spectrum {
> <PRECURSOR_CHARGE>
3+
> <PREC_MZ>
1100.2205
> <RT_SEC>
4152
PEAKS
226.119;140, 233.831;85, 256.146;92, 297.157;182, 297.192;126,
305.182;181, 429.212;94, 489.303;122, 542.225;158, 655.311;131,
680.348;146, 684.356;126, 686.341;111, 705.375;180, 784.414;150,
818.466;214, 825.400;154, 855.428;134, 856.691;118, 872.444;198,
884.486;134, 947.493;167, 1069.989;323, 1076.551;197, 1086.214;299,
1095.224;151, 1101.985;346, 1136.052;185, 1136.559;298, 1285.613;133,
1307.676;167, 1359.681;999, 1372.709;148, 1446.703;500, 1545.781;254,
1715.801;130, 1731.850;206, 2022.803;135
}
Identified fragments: 305.182 [y3+ +SAK]; 489.303 [y5+ +AL]; 705.375 [y7+ +SE]; 818.466 [y8+ +L]; 947.493 [y9+ +E]; 1076.551 [y10+ +E]; 1359.681 [y12+ +PW]; 680.348 [y12++]; 1446.703 [y13+ +S]; 1545.781 [y14+ +V]; 1731.850 [y16+ +GE]; 1136.052 [y21++]; 429.212 [b4+]; 686.341 [b6+ +KE]; 784.414 [b14++]; 226.119 [b2-H2O+]; 297.157 [b3-H2O+]; 1307.676 [b12-NH3+]; 297.192 [int PAK]; 542.225 [int PWEE]; 655.311 [int PWEEL]; 1136.559 [y21++ isotope]
Putative peptide: [Carbamyl]-LSANKELQTPAKENGEVSPWEELSEALSAK 40%
Neutral mass: 3297.640 Da

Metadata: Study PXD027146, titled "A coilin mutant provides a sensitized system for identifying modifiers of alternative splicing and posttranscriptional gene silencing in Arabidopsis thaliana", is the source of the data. Taxonomy: Arabidopsis thaliana. Experimental condition: strain: Col-0; material: seedlings; time: 2 weeks old. Proteins were subjected to digestion with trypsin. Instrument used: Q Exactive. Fragmentation used: HCD.